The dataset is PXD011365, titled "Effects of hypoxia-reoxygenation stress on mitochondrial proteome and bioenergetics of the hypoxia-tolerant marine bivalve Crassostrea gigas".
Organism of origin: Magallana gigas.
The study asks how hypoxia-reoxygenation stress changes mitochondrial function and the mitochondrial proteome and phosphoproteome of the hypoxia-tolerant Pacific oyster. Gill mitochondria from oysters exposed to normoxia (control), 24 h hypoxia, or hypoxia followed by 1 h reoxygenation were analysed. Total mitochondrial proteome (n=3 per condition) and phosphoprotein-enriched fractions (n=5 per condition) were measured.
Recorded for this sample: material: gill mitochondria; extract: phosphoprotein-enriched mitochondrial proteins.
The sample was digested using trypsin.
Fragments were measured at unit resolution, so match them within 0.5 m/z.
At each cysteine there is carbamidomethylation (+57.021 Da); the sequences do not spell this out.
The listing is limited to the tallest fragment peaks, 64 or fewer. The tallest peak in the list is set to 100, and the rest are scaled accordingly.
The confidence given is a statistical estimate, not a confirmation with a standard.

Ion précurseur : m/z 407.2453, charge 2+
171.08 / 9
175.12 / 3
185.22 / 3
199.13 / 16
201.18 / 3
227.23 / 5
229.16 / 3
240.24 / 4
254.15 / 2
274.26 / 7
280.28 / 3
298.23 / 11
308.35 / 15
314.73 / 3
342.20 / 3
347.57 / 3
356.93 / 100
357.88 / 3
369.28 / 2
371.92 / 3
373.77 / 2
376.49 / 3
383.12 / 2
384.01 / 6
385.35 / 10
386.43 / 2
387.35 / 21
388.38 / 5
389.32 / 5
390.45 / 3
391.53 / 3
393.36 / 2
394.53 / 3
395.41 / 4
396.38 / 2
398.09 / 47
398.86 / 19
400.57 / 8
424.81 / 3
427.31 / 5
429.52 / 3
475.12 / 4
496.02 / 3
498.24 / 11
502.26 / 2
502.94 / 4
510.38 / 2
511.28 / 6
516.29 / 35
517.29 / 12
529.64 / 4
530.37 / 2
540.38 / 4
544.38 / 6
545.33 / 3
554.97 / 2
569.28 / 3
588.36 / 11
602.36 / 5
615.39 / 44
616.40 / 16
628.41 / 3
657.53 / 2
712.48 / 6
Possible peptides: {"TPVELVR": "99%"}
Modified residues: none
Precursor error: +0.5 ppm
Explained intensity: 66%
Bond coverage: 6 of 6
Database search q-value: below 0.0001
Observed mass: 812.476 Da
Assignments:
  175.12 y1+
  274.26 y2+
  387.35 y3+
  516.29 y4+
  615.39 y5+
  308.35 y5++
  712.48 y6+
  356.93 y6++
  199.13 b2+
  298.23 b3+
  427.31 b4+
  540.38 b5+
  369.28 y3-H2O+
  280.28 b3-H2O+
  171.08 a2+
  398.09 precursor-H2O++
  388.38 y3+ isotope
  517.29 y4+ isotope
  616.40 y5+ isotope